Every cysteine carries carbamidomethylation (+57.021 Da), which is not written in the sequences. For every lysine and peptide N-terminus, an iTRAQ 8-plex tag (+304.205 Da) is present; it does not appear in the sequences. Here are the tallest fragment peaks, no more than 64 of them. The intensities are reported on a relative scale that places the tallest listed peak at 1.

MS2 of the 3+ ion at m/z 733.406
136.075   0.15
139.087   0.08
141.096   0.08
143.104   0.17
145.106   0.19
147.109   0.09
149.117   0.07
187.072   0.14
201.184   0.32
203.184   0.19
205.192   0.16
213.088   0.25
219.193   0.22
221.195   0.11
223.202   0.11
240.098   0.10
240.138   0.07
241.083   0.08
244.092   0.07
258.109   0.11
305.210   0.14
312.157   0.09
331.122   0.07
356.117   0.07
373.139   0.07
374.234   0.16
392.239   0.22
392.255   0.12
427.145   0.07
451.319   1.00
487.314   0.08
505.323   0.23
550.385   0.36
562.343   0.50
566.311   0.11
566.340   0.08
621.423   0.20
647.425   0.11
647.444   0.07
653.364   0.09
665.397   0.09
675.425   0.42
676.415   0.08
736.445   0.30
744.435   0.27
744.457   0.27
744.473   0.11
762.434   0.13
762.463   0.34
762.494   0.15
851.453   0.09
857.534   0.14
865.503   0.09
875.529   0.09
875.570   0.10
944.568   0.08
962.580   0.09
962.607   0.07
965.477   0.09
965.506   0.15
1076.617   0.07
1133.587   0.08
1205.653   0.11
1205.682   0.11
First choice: SLGLSLSGGEQEDAVK, 0.99
Modifications: only the fixed ones
Calculated mass: 2197.2052 Da
Bonds covered: 13 of 15
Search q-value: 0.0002
Protein: N-acetyl-D-glucosamine kinase (NAGK, A0ABI7XNZ7)
Peaks accounted for:
136.075   0.15 (unknown)
139.087   0.08 (unknown)
141.096   0.08 (unknown)
143.104   0.17 (unknown)
145.106   0.19 (unknown)
147.109   0.09 (unknown)
149.117   0.07 (unknown)
187.072   0.14 (int GE)
201.184   0.32 (unknown)
203.184   0.19 (unknown)
205.192   0.16 (unknown)
213.088   0.25 (unknown)
219.193   0.22 (unknown)
221.195   0.11 (unknown)
223.202   0.11 (unknown)
240.098   0.10 (int EQ-H2O)
240.138   0.07 (unknown)
241.083   0.08 (unknown)
244.092   0.07 (int GGE)
258.109   0.11 (int EQ)
305.210   0.14 (tag ion)
312.157   0.09 (unknown)
331.122   0.07 (int SGGE)
356.117   0.07 (unknown)
373.139   0.07 (unknown)
374.234   0.16 (unknown)
392.239   0.22 (b1)
392.255   0.12 (unknown)
427.145   0.07 (unknown)
451.319   1.00 (y1)
487.314   0.08 (b2-H2O)
505.323   0.23 (b2)
550.385   0.36 (y2)
562.343   0.50 (b3)
566.311   0.11 (unknown)
566.340   0.08 (unknown)
621.423   0.20 (y3)
647.425   0.11 (unknown)
647.444   0.07 (unknown)
653.364   0.09 (unknown)
665.397   0.09 (unknown)
675.425   0.42 (b4)
676.415   0.08 (unknown)
736.445   0.30 (y4)
744.435   0.27 (unknown)
744.457   0.27 (b5-H2O)
744.473   0.11 (unknown)
762.434   0.13 (unknown)
762.463   0.34 (b5)
762.494   0.15 (unknown)
851.453   0.09 (unknown)
857.534   0.14 (b6-H2O)
865.503   0.09 (y5)
875.529   0.09 (unknown)
875.570   0.10 (unknown)
944.568   0.08 (b7-H2O)
962.580   0.09 (b7)
962.607   0.07 (unknown)
965.477   0.09 (unknown)
965.506   0.15 (unknown)
1076.617   0.07 (b9)
1133.587   0.08 (unknown)
1205.653   0.11 (unknown)
1205.682   0.11 (b10)

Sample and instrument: In terms of species, the sample is from Felis catus. Conditions of this sample: time: 7 days post-infection. The proteins underwent trypsin digestion. The instrument was TripleTOF 5600.